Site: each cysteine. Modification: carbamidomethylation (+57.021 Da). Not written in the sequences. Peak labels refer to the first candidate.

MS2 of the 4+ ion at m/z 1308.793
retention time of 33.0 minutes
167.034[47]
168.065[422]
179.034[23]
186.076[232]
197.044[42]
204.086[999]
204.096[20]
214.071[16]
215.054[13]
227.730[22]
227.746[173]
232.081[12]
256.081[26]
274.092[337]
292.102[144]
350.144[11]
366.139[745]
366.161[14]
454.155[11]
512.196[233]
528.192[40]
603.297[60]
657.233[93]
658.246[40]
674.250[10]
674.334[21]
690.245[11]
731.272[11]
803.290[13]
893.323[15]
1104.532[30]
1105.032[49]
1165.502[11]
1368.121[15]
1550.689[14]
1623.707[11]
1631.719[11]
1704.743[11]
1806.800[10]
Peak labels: no assignments
Call: unassigned

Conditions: The protease here was trypsin. The peptide ions were fragmented by HCD.